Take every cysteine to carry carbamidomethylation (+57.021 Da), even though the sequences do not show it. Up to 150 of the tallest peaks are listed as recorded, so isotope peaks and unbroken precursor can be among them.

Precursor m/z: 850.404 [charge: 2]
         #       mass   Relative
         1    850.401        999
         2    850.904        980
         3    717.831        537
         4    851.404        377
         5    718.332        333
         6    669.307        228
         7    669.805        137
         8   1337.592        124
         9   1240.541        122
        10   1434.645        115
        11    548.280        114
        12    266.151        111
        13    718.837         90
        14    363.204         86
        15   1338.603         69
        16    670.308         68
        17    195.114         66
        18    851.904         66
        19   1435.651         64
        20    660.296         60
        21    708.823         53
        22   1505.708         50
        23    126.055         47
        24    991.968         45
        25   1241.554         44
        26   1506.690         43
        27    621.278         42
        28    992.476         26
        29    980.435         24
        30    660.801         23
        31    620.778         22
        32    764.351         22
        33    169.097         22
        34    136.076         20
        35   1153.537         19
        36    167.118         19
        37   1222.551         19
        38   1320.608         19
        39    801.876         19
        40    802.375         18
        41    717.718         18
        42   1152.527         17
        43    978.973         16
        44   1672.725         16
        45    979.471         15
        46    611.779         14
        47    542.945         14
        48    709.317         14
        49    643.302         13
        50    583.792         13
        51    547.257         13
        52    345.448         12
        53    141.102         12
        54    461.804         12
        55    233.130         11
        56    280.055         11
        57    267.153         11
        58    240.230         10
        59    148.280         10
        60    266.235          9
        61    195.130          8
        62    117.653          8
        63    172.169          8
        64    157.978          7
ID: PPAPPPYSETDSQASR
Conf.: 0.99
Could also be: nothing close
Mods: none; Elemental formula: C73H110N20O27; Intensity explained: 92%; Protein match: Lipolysis-stimulated lipoprotein receptor (LSR, Q86X29); Neutral mass: 1698.793 Da
Marked peaks:
  136.076 immonium Y
  141.102 internal PA-CO
  167.118 a2
  169.097 internal PA
  195.114 b2
  266.151 b3
  267.153 b3 isotope
  363.204 b4
  548.280 y5
  611.779 y11-H2O²⁺
  620.778 y11²⁺
  660.296 y12-H2O²⁺
  660.801 y12-H2O²⁺ isotope
  669.307 y12²⁺
  669.805 y12²⁺ isotope
  670.308 y12²⁺ 2nd isotope
  708.823 y13-H2O²⁺
  717.831 y13²⁺
  718.332 y13²⁺ isotope
  718.837 y13²⁺ 2nd isotope
  764.351 y7
  801.876 y15²⁺
  802.375 y15²⁺ isotope
  850.401 parent²⁺
  850.904 parent²⁺ isotope
  851.404 parent²⁺ 2nd isotope
  851.904 parent²⁺ 3rd isotope
  980.435 y9
  1152.527 b11
  1153.537 b11 isotope
  1222.551 y11-H2O
  1240.541 y11
  1241.554 y11 isotope
  1337.592 y12
  1338.603 y12 isotope
  1434.645 y13
  1435.651 y13 isotope
  1505.708 y14

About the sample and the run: The biological material was derived from Homo sapiens. Peptides were fragmented with HCD.